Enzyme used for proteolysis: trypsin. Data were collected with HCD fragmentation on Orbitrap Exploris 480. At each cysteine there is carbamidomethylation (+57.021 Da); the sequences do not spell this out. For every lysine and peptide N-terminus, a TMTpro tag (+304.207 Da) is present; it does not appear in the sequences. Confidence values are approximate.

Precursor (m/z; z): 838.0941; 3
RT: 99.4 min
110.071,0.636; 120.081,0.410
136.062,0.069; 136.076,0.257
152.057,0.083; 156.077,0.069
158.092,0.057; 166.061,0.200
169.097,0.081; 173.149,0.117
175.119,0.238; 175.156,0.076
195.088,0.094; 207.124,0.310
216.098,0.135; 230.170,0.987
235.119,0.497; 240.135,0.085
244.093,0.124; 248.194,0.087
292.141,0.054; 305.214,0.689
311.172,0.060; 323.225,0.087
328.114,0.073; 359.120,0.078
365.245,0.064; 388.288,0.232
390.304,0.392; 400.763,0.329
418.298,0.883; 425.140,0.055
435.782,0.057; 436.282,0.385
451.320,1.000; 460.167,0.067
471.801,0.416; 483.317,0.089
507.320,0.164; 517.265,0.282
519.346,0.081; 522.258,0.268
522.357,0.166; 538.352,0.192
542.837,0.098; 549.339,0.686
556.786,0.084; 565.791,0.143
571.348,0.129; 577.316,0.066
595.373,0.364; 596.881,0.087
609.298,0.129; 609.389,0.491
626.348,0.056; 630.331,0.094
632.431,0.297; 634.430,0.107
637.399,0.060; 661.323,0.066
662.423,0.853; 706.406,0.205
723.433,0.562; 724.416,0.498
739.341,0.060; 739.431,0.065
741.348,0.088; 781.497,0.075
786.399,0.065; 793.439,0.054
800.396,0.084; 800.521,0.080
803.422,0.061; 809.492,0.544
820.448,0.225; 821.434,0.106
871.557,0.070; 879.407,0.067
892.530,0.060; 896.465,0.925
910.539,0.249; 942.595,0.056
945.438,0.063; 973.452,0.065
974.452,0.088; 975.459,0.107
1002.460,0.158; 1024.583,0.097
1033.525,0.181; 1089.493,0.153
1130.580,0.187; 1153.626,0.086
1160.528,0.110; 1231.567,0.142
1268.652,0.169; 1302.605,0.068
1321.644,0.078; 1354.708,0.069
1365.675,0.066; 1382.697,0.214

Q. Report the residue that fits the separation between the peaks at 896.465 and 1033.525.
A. Gap of 137.060 observed, consistent with residue mass 137.059 for histidine (H).

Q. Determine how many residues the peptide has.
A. 17 residues long.

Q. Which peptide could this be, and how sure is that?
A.
1. IMLFTNEDNPHGN[Deamidated]DSAK [very high]

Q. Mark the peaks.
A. y1 at 451.320 | y2 at 522.357 | y3 at 609.389 | y4 at 724.416 | y6 at 896.465 | y7 at 1033.525 | y7^2 at 517.265 | y8 at 1130.580 | y8^2 at 565.791 | b1 at 418.298 | b2 at 549.339 | b3 at 662.423 | b4 at 809.492 | b5 at 910.539 | b6 at 1024.583 | b7 at 1153.626 | b8 at 1268.652 | b9 at 1382.697 | y4-H2O at 706.406 | y5-H2O at 821.434 | y8-H2O^2 at 556.786 | b5-H2O at 892.530 | b9-NH3 at 1365.675 | b11-NH3^2 at 800.396 | a1 at 390.304 | a3 at 634.430 | a4 at 781.497 | a9 at 1354.708 | internal-HG at 195.088 | internal-PH-CO at 207.124 | internal-TN at 216.098 | internal-PH at 235.119 | internal-NE at 244.093 | internal-PHG at 292.141 | internal-NED at 359.120 | internal-HGN[Deamidated]D at 425.140 | internal-TNED at 460.167 | immonium H at 110.071 | immonium F at 120.081 | intact tag at 305.214